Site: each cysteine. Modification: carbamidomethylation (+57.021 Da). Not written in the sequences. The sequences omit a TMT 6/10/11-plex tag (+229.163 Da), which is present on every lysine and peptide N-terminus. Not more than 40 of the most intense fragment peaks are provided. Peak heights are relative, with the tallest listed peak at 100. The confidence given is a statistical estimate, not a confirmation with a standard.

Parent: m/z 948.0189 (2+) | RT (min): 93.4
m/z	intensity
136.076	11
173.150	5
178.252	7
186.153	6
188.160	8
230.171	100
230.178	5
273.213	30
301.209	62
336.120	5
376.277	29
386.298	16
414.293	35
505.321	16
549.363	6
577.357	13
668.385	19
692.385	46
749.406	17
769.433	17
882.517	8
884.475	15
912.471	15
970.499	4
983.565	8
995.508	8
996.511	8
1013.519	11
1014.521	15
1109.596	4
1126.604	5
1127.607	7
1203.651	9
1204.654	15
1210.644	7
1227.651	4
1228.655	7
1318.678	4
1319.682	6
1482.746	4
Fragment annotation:
ion	m/z
Y immonium	136.076
cleaved tag	230.171
a1	273.213
b1	301.209
int. YDG	336.120
y1	376.277
a2	386.298
b2	414.293
y2	505.321
a3	549.363
b3	577.357
y3	668.385
b4	692.385
b5	749.406
y4	769.433
y5	882.517
a6	884.475
b6	912.471
y6	983.565
b7-H2O	995.508
b7-H2O iso1	996.511
b7	1013.519
b8	1126.604
b8 iso1	1127.607
y8	1203.651
b9	1227.651
y9	1318.678
Peptide: ALYDGYTLTYEK
Reliability: very high, 99%
Modified residues: only the fixed ones
Cleavages seen: 11 of 11
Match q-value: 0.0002
Protein's organism: Desulfitobacterium hafniense
Observed mass: 1894.023 Da
Residues whose order the peaks leave open: none

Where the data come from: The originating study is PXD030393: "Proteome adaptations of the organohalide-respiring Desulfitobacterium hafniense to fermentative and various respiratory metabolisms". This sample is of Desulfitobacterium hafniense DCB-2 origin. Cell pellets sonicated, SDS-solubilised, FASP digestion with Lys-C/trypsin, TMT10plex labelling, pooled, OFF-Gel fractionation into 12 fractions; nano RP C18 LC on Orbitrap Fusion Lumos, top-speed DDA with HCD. Cleaved with trypsin. Instrument: Orbitrap Fusion Lumos (fragmentation by HCD).